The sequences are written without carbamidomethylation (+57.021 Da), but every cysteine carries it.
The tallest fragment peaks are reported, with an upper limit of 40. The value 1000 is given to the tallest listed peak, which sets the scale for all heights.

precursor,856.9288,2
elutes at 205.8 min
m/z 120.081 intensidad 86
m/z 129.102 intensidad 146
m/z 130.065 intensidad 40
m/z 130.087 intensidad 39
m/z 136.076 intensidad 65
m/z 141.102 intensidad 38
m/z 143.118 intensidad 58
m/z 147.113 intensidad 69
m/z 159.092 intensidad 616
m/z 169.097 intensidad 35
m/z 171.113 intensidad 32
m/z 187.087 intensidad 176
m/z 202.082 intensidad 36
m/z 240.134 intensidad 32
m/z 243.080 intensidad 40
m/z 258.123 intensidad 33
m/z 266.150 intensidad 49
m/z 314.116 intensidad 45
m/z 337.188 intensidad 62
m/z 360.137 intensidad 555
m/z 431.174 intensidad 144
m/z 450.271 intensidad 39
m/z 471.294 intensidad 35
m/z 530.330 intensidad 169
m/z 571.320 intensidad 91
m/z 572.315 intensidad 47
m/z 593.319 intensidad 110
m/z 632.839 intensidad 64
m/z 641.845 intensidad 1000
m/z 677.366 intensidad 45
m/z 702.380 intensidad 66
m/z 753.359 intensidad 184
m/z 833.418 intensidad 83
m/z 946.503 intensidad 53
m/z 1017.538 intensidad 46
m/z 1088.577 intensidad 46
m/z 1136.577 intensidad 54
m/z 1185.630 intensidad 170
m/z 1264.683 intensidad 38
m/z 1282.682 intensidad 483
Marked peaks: 147.113 y(1); 530.330 y(5); 702.380 y(7); 833.418 y(8); 946.503 y(9); 1017.538 y(10); 1088.577 y(11); 1185.630 y(12); 593.319 y(12)^2; 1282.682 y(13); 641.845 y(13)^2; 677.366 y(14)^2; 360.137 b(2); 431.174 b(3); 129.102 y(1)-H2O; 130.087 y(1)-NH3; 1264.683 y(13)-H2O; 632.839 y(13)-H2O^2; 141.102 int AP-CO; 169.097 int AP; 240.134 int PAA; 258.123 int WA; 266.150 int APP; 337.188 int APPA; 450.271 int PPAAI; 159.092 imm(W)
Leading candidate: (+42.01)-MWAPPAAIMGDGPTKK
Assignment confidence: 0.99
Elemental formula: C77H121N19O21S2
Precursor error: +0.3 ppm
Share of listed intensity explained: 81%
From protein: Actin-like protein 7A (ACTL7A, Q9Y615)
Organism: Homo sapiens
Measured neutral mass: 1711.843 Da
Stretches of unproven order: M1-W2, G10-D11, G12-K15

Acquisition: The sample comes from Homo sapiens. Sample details: material: ejaculated spermatozoa. The peptides come from proteins digested with trypsin. Fragmentation technique: HCD.